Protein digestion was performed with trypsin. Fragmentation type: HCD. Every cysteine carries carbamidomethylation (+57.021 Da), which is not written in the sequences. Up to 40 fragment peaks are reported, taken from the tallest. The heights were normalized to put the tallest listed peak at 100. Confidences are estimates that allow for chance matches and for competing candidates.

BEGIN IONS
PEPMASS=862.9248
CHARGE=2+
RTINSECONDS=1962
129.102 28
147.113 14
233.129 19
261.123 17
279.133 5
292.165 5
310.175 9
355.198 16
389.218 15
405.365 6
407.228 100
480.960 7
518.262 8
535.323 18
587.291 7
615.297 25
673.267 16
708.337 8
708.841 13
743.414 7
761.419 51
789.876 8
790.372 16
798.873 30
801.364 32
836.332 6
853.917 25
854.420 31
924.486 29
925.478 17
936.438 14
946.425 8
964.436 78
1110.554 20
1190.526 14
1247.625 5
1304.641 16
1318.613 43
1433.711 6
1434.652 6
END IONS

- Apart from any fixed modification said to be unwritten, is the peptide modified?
  No modification to report.

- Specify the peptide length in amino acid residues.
  13 residues.

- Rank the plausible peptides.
  KYEGHWYPEKPYK [secure]

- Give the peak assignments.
  129.10 (y1-H2O), 147.11 (y1), 233.13 (int(YP-CO)), 261.12 (int(YP)), 292.17 (b2), 310.18 (y2), 355.20 (int(PEK)), 389.22 (y3-H2O), 407.23 (y3), 518.26 (int(YPEK)), 535.32 (y4), 587.29 (a5), 615.30 (b5), 708.34 (b11²⁺), 708.84 (y11-NH3²⁺), 743.41 (y6-H2O), 761.42 (y6), 789.88 (b12²⁺), 790.37 (y12-NH3²⁺), 798.87 (y12²⁺), 801.36 (b6), 853.92 (precursor-H2O²⁺), 854.42 (precursor-NH3²⁺), 924.49 (y7), 936.44 (a7), 946.43 (b7-H2O), 964.44 (b7), 1110.55 (y8), 1190.53 (b9), 1247.63 (y9), 1304.64 (y10), 1318.61 (b10), 1433.71 (y11)

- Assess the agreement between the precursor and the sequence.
  Calculated m/z 862.9252 implies an error of -0.5 ppm.